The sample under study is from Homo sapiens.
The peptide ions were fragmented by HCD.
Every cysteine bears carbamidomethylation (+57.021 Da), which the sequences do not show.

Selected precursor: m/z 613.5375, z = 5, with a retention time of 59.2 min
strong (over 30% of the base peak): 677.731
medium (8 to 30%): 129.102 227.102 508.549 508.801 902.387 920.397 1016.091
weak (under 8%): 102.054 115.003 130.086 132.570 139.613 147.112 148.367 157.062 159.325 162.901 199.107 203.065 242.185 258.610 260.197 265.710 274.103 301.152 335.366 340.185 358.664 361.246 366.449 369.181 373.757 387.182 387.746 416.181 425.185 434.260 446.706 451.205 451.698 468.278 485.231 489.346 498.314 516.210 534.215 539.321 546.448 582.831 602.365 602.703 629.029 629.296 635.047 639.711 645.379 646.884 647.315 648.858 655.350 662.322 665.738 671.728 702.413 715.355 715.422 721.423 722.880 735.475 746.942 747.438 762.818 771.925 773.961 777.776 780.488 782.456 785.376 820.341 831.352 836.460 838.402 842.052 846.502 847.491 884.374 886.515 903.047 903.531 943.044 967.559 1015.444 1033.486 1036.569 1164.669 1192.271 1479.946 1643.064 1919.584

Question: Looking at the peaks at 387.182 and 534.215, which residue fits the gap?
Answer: Between the peaks lies a gap of 147.033, matching methionine (M) with oxidation, for which the residue mass is 147.035.

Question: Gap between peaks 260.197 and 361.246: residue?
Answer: The gap equals 101.049 and corresponds to threonine (T), which has a residue mass of 101.048.

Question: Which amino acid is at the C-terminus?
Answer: K, that is, lysine.

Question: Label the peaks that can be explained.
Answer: a1 = 102.054 | y1-H2O = 129.102 | y1-NH3 = 130.086 | y1 = 147.112 | internal-PE-CO = 199.107 | internal-SD = 203.065 | internal-PE = 227.102 | y2-H2O = 242.185 | b4-H2O++ = 258.610 | y2 = 260.197 | internal-SDA = 274.103 | internal-IPE = 340.185 | b6-H2O++ = 358.664 | y3 = 361.246 | b3-H2O = 369.181 | b3 = 387.182 | b7-H2O++ = 416.181 | b7++ = 425.185 | b8-H2O++ = 451.698 | internal-PELK = 468.278 | y4 = 489.346 | b4-H2O = 516.210 | b4 = 534.215 | internal-PELKA = 539.321 | y10++ = 582.831 | y16+++ = 602.365 | y16+++ iso1 = 602.703 | b5-H2O = 629.296 | y17+++ = 645.379 | y11++ = 646.884 | b5 = 647.315 | y18+++ = 677.731 | y19+++ = 715.422 | y6 = 735.475 | y13++ = 746.942 | y13++ iso1 = 747.438 | y14++ = 782.456 | b7-H2O = 831.352 | y15++ = 846.502 | b8-H2O = 902.387 | y16++ = 903.047 | b8 = 920.397 | y17++ = 967.559 | y18++ = 1016.091 | b9 = 1033.486 | y9 = 1036.569 | y10 = 1164.669

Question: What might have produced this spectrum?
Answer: EEKM[+15.9949]ISDAIPELKASIKKGEDFVKTLK 99%

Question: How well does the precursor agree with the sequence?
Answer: The deviation from the calculated m/z of 613.5387 is -2.0 ppm.

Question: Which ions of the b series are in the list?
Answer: b3, b4, b5, b7, b8 and b9.

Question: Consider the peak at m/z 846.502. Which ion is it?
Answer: Ion y15++ is the peak at m/z 846.502: the last 15 residues (KASIKKGEDFVKTLK), charge 2+.